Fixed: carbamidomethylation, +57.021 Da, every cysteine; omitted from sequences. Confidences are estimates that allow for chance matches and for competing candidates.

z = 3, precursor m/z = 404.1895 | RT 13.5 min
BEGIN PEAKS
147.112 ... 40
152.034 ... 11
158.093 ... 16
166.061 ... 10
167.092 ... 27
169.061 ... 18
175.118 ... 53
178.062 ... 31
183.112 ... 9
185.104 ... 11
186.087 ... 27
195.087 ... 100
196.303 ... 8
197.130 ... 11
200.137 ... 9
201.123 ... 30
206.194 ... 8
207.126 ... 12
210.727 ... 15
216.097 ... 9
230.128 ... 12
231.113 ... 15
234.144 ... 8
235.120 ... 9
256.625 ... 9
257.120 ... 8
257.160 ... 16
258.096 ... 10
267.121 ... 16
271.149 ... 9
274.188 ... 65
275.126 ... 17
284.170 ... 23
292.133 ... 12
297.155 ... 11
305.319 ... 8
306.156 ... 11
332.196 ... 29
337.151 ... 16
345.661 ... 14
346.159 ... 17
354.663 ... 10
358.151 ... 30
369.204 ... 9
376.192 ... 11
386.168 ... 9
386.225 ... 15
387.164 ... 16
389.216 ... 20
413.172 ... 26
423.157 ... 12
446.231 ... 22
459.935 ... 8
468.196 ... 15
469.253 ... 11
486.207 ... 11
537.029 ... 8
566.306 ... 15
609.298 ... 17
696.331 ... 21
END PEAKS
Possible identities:
* GHYQNVVDVR + an aluminium ion in place of three protons (+23.958 Da) (site open) 0.90
From protein: Semenogelin-2 (SEMG2, Q02383)
Assigned peaks:
- 175.118: y1 +R
- 274.188: y2 +V
- 413.172: y3 +D(+23.96)
- 256.625: y4++ +V
- 306.156: y5++ +V
- 195.087: b2 +GH
- 358.151: b3 +Y
- 486.207: b4 +Q
- 158.093: y1-NH3
- 257.160: y2-NH3
- 297.155: y5-H2O++
- 354.663: y6-NH3++
- 468.196: b4-H2O
- 167.092: a2

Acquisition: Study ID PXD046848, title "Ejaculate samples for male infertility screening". Sample: Homo sapiens. The study compares the proteome of whole ejaculate with the proteomes of seminal plasma and spermatozoa separated from the same ejaculate. The aim is to judge whether ejaculate can serve as a simple specimen for protein markers of male fertility. Semen came from three healthy normozoospermic fertile donors; each fraction was measured by label-free shotgun proteomics with technical replicate injections. Experimental condition: material: seminal plasma; clinical group: healthy normozoospermic fertile. Proteins were digested with trypsin. Mass spectrometer: Q Exactive HF.